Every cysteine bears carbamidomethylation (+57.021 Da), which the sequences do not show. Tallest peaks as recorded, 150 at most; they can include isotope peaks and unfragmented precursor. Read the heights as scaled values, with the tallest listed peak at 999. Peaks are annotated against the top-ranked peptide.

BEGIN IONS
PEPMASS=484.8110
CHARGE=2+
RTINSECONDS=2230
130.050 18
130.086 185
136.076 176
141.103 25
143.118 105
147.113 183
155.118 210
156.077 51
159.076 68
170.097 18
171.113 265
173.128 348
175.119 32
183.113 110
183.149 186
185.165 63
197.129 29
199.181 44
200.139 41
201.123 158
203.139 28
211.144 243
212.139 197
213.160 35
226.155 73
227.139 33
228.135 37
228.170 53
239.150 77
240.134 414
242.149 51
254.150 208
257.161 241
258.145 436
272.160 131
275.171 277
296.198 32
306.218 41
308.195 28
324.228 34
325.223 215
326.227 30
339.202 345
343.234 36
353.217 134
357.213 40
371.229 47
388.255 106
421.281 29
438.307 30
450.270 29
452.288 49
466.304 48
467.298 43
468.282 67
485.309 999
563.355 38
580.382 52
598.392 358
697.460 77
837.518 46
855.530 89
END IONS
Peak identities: 147.113 (y1 +K), 275.171 (y2 +Q), 388.255 (y3 +L), 598.392 (y5 +LP), 697.460 (y6 +V), 855.530 (y8 +GT), 171.113 (b2 +LG), 272.160 (b3 +T), 371.229 (b4 +V), 130.086 (y1-NH3), 257.161 (y2-H2O), 258.145 (y2-NH3), 467.298 (y4-H2O), 468.282 (y4-NH3), 837.518 (y8-H2O), 254.150 (b3-H2O), 353.217 (b4-H2O), 466.304 (b5-H2O), 563.355 (b6-H2O), 143.118 (a2), 343.234 (a4), 159.076 (int GT), 173.128 (int TV-CO), 183.113 (int TV-H2O), 183.149 (int LP-CO), 185.165 (int VL-CO), 201.123 (int TV), 211.144 (int LP), 213.160 (int VL), 242.149 (int LQ), 324.228 (int LPL), 339.202 (int PLQ), 452.288 (int LPLQ)
Peptide matches: {"LGTVLPLQK": "99%"}
Modifications: none | Elemental formula: C45H81N11O12 | Intensity explained: 61% | Protein's organism: Equus caballus | Measured neutral mass: 967.607 Da | Residues the ladder does not order: L5-P6

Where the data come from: The sample originates from Equus caballus. Experimental condition: material: synovial fluid; health: healthy; collection: post mortem, abattoir; extract: ProteoMiner low-abundance protein enrichment, on-bead tryptic digest. Digestion enzyme: trypsin. The measurements were made on Q Exactive.